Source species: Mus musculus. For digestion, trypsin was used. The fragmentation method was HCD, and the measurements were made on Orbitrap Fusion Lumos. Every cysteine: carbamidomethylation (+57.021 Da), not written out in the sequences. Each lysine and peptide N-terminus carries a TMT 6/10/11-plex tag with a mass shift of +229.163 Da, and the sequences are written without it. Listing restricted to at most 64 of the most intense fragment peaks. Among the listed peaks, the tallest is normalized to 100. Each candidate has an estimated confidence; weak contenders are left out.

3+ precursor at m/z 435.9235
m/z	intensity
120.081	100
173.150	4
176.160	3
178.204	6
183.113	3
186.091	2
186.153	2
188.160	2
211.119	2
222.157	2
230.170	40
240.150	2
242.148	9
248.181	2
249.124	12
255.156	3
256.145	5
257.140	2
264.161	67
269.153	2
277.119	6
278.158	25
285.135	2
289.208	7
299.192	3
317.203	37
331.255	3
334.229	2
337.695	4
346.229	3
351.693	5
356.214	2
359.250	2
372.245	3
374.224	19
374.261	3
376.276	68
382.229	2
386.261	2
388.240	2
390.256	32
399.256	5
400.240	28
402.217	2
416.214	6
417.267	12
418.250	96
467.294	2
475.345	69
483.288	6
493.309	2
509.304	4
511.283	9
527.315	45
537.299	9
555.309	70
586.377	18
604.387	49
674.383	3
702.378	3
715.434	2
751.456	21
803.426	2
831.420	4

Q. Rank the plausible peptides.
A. {"STHFEVK": "very strong"}

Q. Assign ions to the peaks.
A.
  376.276 y1+
  475.345 y2+
  604.387 y3+
  751.456 y4+
  317.203 b1+
  418.250 b2+
  555.309 b3+
  278.158 b3++
  702.378 b4+
  351.693 b4++
  831.420 b5+
  416.214 b5++
  359.250 y1-NH3+
  586.377 y3-H2O+
  400.240 b2-H2O+
  537.299 b3-H2O+
  269.153 b3-H2O++
  289.208 a1+
  390.256 a2+
  527.315 a3+
  674.383 a4+
  803.426 a5+
  249.124 int. FE-CO
  257.140 int. HF-CO
  277.119 int. FE
  285.135 int. HF
  120.081 Imm-F
  230.170 tag ion